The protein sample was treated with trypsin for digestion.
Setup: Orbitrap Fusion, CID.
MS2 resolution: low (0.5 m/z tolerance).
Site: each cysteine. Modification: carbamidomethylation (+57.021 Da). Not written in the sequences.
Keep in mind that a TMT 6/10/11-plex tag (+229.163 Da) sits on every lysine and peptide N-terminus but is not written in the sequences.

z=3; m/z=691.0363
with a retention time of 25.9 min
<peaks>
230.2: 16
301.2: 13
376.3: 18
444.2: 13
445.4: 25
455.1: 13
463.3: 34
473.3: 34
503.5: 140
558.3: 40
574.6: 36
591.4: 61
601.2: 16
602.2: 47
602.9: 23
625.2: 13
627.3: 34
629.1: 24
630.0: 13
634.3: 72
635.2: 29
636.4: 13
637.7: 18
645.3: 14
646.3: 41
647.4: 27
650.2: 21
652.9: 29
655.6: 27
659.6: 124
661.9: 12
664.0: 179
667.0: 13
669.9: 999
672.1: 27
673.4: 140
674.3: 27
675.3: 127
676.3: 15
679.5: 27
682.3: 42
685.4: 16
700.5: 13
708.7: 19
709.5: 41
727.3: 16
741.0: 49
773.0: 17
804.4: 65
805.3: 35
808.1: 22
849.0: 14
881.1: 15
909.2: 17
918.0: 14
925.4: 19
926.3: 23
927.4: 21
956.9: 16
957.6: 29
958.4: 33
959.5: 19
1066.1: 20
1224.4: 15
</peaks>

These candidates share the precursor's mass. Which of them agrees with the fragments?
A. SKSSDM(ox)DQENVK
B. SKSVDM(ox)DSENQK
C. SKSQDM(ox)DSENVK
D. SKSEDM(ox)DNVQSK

The peptide is SKSEDM(ox)DNVQSK (D).

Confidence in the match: 99%
Ion assignments: [(503.5, "b(5)++"), (673.4, "y(4)-NH3"), (634.3, "b(7)++"), (804.4, "y(5)"), (741.0, "b(9)++"), (805.3, "y(5) isotope"), (463.3, "y(2)"), (445.4, "y(2)-H2O")]